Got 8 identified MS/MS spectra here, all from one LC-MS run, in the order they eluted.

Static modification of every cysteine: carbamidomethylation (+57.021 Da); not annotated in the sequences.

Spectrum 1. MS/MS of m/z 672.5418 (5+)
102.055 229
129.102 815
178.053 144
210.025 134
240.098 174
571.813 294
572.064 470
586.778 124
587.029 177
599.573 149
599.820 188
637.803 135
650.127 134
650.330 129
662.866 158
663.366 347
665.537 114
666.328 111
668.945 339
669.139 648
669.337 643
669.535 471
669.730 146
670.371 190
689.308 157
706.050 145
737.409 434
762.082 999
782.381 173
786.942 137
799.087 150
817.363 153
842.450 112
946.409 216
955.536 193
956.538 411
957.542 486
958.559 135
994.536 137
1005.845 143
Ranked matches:
1. KSQSEEQEEPAKTDQAVSKDRNAEEKKRL	90%
Order not fixed by the main ion series: K1-Q3, S4-E6, P10-A11, T13-A16, S18-L29
Peak assignments:
102.055 229 E immonium
129.102 815 ?
178.053 144 ?
210.025 134 ?
240.098 174 ?
571.813 294 ?
572.064 470 ?
586.778 124 ?
587.029 177 ?
599.573 149 ?
599.820 188 ?
637.803 135 ?
650.127 134 ?
650.330 129 ?
662.866 158 ?
663.366 347 ?
665.537 114 ?
666.328 111 ?
668.945 339 parent-H2O^5
669.139 648 parent-NH3^5
669.337 643 parent-NH3^5 13C
669.535 471 parent-NH3^5 13C2
669.730 146 parent-NH3^5 13C3
670.371 190 ?
689.308 157 b6
706.050 145 y18^3
737.409 434 y12^2
762.082 999 y20^3
782.381 173 ?
786.942 137 y13^2
799.087 150 ?
817.363 153 b7
842.450 112 ?
946.409 216 b8
955.536 193 ?
956.538 411 ?
957.542 486 ?
958.559 135 ?
994.536 137 y17^2
1005.845 143 y26^3

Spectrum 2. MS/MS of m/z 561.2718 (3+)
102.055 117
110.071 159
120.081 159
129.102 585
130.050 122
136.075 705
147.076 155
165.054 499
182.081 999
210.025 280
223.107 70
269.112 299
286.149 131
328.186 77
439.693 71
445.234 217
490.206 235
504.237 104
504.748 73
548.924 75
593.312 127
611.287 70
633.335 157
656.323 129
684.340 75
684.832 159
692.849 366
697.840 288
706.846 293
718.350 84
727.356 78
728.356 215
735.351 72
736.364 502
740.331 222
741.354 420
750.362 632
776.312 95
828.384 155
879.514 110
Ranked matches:
1. ERPGGNEITRGGSTSY isolated at M+1	90%
Order not fixed by the main ion series: E1-R2, P3-N6, T9-S13
Peak assignments:
102.055 117 a1
110.071 159 ?
120.081 159 ?
129.102 585 ?
130.050 122 ?
136.075 705 Y immonium
147.076 155 ?
165.054 499 ?
182.081 999 y1
210.025 280 ?
223.107 70 ?
269.112 299 y2
286.149 131 b2
328.186 77 ?
439.693 71 ?
445.234 217 ?
490.206 235 ?
504.237 104 ?
504.748 73 ?
548.924 75 ?
593.312 127 ?
611.287 70 b6
633.335 157 ?
656.323 129 b13^2
684.340 75 ?
684.832 159 ?
692.849 366 ?
697.840 288 b14-H2O^2
706.846 293 b14^2
718.350 84 ?
727.356 78 ?
728.356 215 ?
735.351 72 ?
736.364 502 ?
740.331 222 b7
741.354 420 b15-H2O^2
750.362 632 b15^2
776.312 95 ?
828.384 155 y8
879.514 110 ?

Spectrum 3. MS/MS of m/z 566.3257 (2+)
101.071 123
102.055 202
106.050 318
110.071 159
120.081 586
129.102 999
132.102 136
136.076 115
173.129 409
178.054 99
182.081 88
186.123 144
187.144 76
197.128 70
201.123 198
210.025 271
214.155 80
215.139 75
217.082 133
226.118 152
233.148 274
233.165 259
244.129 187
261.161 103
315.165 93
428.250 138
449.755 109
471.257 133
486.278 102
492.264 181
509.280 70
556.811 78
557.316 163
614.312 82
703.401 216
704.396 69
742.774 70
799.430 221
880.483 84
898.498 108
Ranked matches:
1. KDAIGEGKVTL isolated at M+1	99%
Order not fixed by the main ion series: K1-D2, G5-E6, G7-K8
Peak assignments:
101.071 123 ?
102.055 202 E immonium
106.050 318 ?
110.071 159 ?
120.081 586 ?
129.102 999 ?
132.102 136 y1
136.076 115 ?
173.129 409 ?
178.054 99 ?
182.081 88 ?
186.123 144 ?
187.144 76 ?
197.128 70 ?
201.123 198 ?
210.025 271 ?
214.155 80 ?
215.139 75 y2-H2O
217.082 133 ?
226.118 152 b2-H2O
233.148 274 y2
233.165 259 ?
244.129 187 b2
261.161 103 ?
315.165 93 b3
428.250 138 b4
449.755 109 b9^2
471.257 133 ?
486.278 102 ?
492.264 181 ?
509.280 70 ?
556.811 78 parent-H2O^2
557.316 163 parent-NH3^2
614.312 82 b6
703.401 216 y7
704.396 69 ?
742.774 70 ?
799.430 221 b8
880.483 84 b9-H2O
898.498 108 b9

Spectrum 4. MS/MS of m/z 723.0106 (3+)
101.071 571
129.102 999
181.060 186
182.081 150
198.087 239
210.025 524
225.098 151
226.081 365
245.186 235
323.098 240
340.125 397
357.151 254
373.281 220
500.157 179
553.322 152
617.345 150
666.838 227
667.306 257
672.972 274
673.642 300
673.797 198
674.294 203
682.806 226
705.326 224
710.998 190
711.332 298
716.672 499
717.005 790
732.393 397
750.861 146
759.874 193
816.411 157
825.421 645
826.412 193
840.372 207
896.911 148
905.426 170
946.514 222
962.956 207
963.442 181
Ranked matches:
1. QNNCGETEQDTEKMKKIL isolated at M+1	90%
Order not fixed by the main ion series: Q1-N3, G5-E6, T7-E8, D10-K15
Peak assignments:
101.071 571 a1
129.102 999 ?
181.060 186 ?
182.081 150 ?
198.087 239 ?
210.025 524 ?
225.098 151 b2-H2O
226.081 365 b2-NH3
245.186 235 y2
323.098 240 ?
340.125 397 b3-NH3
357.151 254 b3
373.281 220 y3
500.157 179 b4-NH3
553.322 152 y9^2
617.345 150 y10^2
666.838 227 ?
667.306 257 ?
672.972 274 ?
673.642 300 ?
673.797 198 ?
674.294 203 ?
682.806 226 ?
705.326 224 ?
710.998 190 ?
711.332 298 ?
716.672 499 parent-H2O^3
717.005 790 parent-NH3^3
732.393 397 y12^2
750.861 146 ?
759.874 193 ?
816.411 157 y14-H2O^2
825.421 645 y14^2
826.412 193 ?
840.372 207 ?
896.911 148 ?
905.426 170 ?
946.514 222 ?
962.956 207 ?
963.442 181 ?

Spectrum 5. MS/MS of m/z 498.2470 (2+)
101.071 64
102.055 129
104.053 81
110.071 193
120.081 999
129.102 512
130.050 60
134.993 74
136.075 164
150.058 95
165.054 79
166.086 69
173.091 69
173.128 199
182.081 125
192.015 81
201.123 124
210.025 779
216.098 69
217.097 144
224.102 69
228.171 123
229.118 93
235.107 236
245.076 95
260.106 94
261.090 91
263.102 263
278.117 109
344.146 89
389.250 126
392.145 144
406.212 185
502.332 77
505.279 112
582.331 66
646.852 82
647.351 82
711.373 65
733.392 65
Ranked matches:
1. FDEVVKQM	99%
Order not fixed by the main ion series: F1-D2
Peak assignments:
101.071 64 Q immonium
102.055 129 E immonium
104.053 81 M immonium
110.071 193 ?
120.081 999 F immonium
129.102 512 ?
130.050 60 ?
134.993 74 ?
136.075 164 ?
150.058 95 y1
165.054 79 ?
166.086 69 ?
173.091 69 ?
173.128 199 ?
182.081 125 ?
192.015 81 ?
201.123 124 ?
210.025 779 ?
216.098 69 ?
217.097 144 ?
224.102 69 ?
228.171 123 ?
229.118 93 ?
235.107 236 a2
245.076 95 ?
260.106 94 y2-H2O
261.090 91 y2-NH3
263.102 263 b2
278.117 109 y2
344.146 89 int(DEV)
389.250 126 ?
392.145 144 b3
406.212 185 y3
502.332 77 ?
505.279 112 y4
582.331 66 ?
646.852 82 ?
647.351 82 ?
711.373 65 ?
733.392 65 y6

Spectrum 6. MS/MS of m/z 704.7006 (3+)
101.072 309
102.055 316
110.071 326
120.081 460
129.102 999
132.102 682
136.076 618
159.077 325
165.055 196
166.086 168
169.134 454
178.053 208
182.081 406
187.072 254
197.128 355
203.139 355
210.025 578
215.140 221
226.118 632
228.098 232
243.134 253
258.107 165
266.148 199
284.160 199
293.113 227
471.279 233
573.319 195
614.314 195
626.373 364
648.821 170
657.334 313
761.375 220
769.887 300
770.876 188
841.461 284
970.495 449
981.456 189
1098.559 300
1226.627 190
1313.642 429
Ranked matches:
1. WARIVSAGEQQSPQPVSSAL isolated at M+1	90%
Order not fixed by the main ion series: W1-V5, S6-G8, P13-Q14, P15-S18
Peak assignments:
101.072 309 Q immonium
102.055 316 E immonium
110.071 326 ?
120.081 460 ?
129.102 999 ?
132.102 682 y1
136.076 618 ?
159.077 325 ?
165.055 196 ?
166.086 168 ?
169.134 454 ?
178.053 208 ?
182.081 406 ?
187.072 254 ?
197.128 355 ?
203.139 355 y2
210.025 578 ?
215.140 221 ?
226.118 632 ?
228.098 232 ?
243.134 253 ?
258.107 165 int(AGE)
266.148 199 int(PVS-H2O)
284.160 199 int(PVS)
293.113 227 ?
471.279 233 ?
573.319 195 y6
614.314 195 ?
626.373 364 b5
648.821 170 b12-NH3^2
657.334 313 b12^2
761.375 220 b14-NH3^2
769.887 300 b14^2
770.876 188 ?
841.461 284 b8
970.495 449 b9
981.456 189 ?
1098.559 300 b10
1226.627 190 b11
1313.642 429 b12

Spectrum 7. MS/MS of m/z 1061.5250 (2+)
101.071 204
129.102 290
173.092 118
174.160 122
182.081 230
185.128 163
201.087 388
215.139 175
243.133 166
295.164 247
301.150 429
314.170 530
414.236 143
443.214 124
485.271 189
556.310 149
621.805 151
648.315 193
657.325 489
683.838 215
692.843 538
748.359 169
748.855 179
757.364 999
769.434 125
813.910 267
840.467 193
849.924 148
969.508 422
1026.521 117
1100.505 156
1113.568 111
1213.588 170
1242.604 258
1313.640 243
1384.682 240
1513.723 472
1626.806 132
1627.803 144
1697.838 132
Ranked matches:
1. TAQIAAGRAEGSEAAELAEIY isolated at M+1	99%
Order not fixed by the main ion series: T1-A2, G7-R8
Peak assignments:
101.071 204 Q immonium
129.102 290 ?
173.092 118 b2
174.160 122 ?
182.081 230 y1
185.128 163 int(IA)
201.087 388 int(AE)
215.139 175 int(EL-CO)
243.133 166 int(EL)
295.164 247 y2
301.150 429 b3
314.170 530 int(AEL)
414.236 143 b4
443.214 124 int(ELAE)
485.271 189 b5
556.310 149 b6
621.805 151 b13^2
648.315 193 b14-H2O^2
657.325 489 b14^2
683.838 215 b15-H2O^2
692.843 538 b15^2
748.359 169 b16-H2O^2
748.855 179 b16-NH3^2
757.364 999 b16^2
769.434 125 b8
813.910 267 b17^2
840.467 193 b9
849.924 148 ?
969.508 422 b10
1026.521 117 b11
1100.505 156 ?
1113.568 111 b12
1213.588 170 ?
1242.604 258 b13
1313.640 243 b14
1384.682 240 b15
1513.723 472 b16
1626.806 132 b17
1627.803 144 b17 13C
1697.838 132 b18

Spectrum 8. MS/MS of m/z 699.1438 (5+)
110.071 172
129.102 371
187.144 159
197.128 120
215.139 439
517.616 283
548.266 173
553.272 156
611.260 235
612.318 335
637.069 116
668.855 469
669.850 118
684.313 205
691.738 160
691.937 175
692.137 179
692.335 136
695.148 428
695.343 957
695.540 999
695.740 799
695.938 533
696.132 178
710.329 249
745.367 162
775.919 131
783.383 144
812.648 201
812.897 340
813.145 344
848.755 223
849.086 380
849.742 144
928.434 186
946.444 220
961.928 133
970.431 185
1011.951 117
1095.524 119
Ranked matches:
1. ELDGRMPFPVNHGASSEDTLLKDAAKVCREF isolated at M+2	90%
Order not fixed by the main ion series: E1-F8, P9-V10, H12-D18, T19-L20, D23-K26, C28-F31
Peak assignments:
110.071 172 H immonium
129.102 371 ?
187.144 159 ?
197.128 120 int(PV)
215.139 439 a2
517.616 283 y13^3
548.266 173 y9^2
553.272 156 b5-H2O
611.260 235 y4
612.318 335 y10^2
637.069 116 ?
668.855 469 y11^2
669.850 118 ?
684.313 205 b6-H2O
691.738 160 ?
691.937 175 ?
692.137 179 ?
692.335 136 ?
695.148 428 parent-H2O^5
695.343 957 parent-NH3^5
695.540 999 parent-NH3^5 13C
695.740 799 parent-NH3^5 13C2
695.938 533 parent-NH3^5 13C3
696.132 178 ?
710.329 249 y5
745.367 162 y20^3
775.919 131 y13^2
783.383 144 y21^3
812.648 201 ?
812.897 340 ?
813.145 344 ?
848.755 223 y23^3
849.086 380 y23^3 13C
849.742 144 ?
928.434 186 b8-H2O
946.444 220 b8
961.928 133 b18-NH3^2
970.431 185 b18^2
1011.951 117 b19-H2O^2
1095.524 119 y9

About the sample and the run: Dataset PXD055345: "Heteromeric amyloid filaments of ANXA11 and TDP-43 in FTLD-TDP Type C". Taxonomy: Homo sapiens. Enzyme used for proteolysis: chymotrypsin. Instrument: Q Exactive Plus; fragmentation: HCD.